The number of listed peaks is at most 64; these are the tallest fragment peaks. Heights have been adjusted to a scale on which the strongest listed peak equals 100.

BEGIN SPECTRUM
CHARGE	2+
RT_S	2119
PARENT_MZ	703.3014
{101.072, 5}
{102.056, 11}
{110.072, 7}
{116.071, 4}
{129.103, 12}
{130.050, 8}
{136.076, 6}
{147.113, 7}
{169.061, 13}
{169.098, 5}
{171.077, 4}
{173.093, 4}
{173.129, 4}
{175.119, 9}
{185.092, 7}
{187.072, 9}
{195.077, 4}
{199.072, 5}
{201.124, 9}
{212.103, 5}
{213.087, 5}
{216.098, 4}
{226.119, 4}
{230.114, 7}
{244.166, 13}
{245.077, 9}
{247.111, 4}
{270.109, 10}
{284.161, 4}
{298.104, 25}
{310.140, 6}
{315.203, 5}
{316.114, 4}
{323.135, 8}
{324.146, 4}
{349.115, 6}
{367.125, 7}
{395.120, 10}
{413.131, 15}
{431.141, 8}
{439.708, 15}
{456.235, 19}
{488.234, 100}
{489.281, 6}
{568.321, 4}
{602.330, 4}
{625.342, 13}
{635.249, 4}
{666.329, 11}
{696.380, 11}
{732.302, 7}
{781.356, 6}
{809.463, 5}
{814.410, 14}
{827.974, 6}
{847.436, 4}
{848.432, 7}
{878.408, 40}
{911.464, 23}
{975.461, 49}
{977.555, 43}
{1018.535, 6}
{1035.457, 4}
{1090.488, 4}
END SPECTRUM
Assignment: EGEDPPDGFM(ox)APK (confident)
Molecular formula: C60H88N14O23S
Error: +1.1 ppm
Explained intensity: 65%
Peaks accounted for: y_9++ at 488.23, y_9 at 975.46, y_8 at 878.41, b_3-H2O at 298.10, y_9-CH4SO at 911.46, y_9-CH4SO++ at 456.24, b_4-H2O at 413.13, y_8++ at 439.71, y_8-CH4SO at 814.41, b_2-H2O at 169.06, y_2 at 244.17, y_1-H2O at 129.10, a_1 at 102.06, y_6 at 666.33, int(PDG) at 270.11, b_2 at 187.07, int(ED) at 245.08, b_4 at 431.14, int(DP-CO) at 185.09, y_1 at 147.11, y_7 at 781.36, int(DPP) at 310.14, int(DP) at 213.09, y_3 at 315.20, int(AP) at 169.10, b_3 at 316.11, y_6-CH4SO at 602.33, y_10 at 1090.49, int(PDGFM(ox)A) at 635.25
Further peaks fit a co-eluting peptide: LSTQPALAGPGAAPR, charge 2, m/z 703.89; its peaks: y_1 at 175.12, b_2 at 201.12, y_6 at 568.32, y_7 at 625.34, y_8 at 696.38, y_9 at 809.46, y_11 at 977.56

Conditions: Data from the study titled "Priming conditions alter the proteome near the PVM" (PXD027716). The sample was prepared from Mus musculus. Experimental condition: strain: T. gondii ME49 expressing GFP and luciferase; material: bone marrow-derived dendritic cells; treatment: Toxoplasma gondii infection; time: 2 h post-infection. Protein digestion was performed with trypsin. Tandem mass spectra were obtained on Q Exactive HF by means of HCD fragmentation.